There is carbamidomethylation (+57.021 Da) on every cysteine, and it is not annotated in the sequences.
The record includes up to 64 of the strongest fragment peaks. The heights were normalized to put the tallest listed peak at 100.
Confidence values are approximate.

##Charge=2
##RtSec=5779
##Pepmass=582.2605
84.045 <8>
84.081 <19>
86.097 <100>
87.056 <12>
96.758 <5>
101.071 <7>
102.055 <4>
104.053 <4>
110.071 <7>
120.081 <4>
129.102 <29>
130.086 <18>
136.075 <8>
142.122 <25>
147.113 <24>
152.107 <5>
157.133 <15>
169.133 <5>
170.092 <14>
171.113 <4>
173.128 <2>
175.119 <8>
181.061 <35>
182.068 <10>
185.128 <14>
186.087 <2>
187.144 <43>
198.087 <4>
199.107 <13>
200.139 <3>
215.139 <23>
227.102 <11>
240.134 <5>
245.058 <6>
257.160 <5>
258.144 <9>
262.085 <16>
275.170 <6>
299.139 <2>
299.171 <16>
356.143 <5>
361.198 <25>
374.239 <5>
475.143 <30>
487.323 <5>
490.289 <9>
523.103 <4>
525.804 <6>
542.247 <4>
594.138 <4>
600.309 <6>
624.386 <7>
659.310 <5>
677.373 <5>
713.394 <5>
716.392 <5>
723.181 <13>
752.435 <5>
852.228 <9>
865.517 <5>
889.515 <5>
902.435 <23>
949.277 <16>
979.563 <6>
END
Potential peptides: {"TCPNHNQHR": 0.90}
Chemical formula: C45H70N20O15S
Theoretical neutral mass: 1162.5050 Da
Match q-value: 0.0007
Protein: NFU1 iron-sulfur cluster scaffold homolog, mitochondrial (TRIADDRAFT_55734, B3RVQ2)
Residues: 2-10
Measured neutral mass: 1162.506 Da
Interpreted peaks: imm Q-NH3 84.045 | imm N 87.056 | imm Q 101.071 | imm H 110.071 | y1 175.119 | b2 262.085 | y7 902.435
Probable second peptide in the scan: LANLQHLVQK (2+), giving y1 147.113 | b2 185.128 | y2 275.170 | b3 299.171 | y3 374.239 | y4 487.323 | y5 624.386 | b6 677.373 | y8 979.563

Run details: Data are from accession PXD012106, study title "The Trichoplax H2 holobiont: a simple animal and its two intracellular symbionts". Taxonomy: Trichoplax sp. H2. Sample conditions: material: whole animals. Proteolytic enzyme: trypsin. Fragmentation by HCD; spectra measured on Q Exactive.